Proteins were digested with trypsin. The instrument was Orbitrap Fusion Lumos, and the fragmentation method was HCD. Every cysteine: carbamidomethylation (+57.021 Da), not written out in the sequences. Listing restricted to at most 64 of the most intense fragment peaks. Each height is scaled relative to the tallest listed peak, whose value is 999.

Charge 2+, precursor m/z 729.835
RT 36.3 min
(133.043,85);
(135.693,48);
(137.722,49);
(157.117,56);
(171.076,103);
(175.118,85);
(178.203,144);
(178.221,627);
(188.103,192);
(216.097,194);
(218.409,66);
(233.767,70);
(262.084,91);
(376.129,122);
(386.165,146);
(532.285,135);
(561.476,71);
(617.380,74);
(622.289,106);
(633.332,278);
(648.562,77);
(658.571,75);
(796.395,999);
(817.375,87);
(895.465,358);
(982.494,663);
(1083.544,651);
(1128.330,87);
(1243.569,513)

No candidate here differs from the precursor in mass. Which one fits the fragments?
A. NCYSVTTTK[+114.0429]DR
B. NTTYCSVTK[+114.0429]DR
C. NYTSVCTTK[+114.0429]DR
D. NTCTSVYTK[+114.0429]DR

Answer: D

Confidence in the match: 0.99
Ion assignments: y5 796.395; y7 982.494; y8 1083.544; y9 1243.569; y6 895.465; y4 633.332; b2 216.097; a2 188.103; y3 532.285; b3 376.129; y9++ 622.289; internal TC 262.084; Imm-C(cam) 133.043; y1 175.118